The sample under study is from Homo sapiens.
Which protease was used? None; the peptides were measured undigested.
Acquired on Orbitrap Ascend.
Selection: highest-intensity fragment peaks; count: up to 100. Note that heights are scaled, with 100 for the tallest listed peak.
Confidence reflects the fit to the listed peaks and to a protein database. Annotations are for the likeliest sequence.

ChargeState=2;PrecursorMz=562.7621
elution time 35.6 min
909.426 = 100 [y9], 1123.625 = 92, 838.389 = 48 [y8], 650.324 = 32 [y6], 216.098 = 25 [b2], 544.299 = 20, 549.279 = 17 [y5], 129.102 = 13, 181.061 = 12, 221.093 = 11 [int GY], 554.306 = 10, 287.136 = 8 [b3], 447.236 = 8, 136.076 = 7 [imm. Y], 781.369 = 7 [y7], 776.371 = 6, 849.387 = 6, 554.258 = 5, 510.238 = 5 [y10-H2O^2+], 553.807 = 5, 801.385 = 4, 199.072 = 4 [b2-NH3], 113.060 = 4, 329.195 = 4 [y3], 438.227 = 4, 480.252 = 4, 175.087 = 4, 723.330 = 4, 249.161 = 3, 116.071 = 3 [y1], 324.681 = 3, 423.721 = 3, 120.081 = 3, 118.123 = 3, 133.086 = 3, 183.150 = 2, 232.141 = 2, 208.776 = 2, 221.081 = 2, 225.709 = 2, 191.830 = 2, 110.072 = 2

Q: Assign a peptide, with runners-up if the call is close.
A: SQAGMTGYGRP
Probability correct: 0.99

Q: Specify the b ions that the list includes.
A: b2 and b3.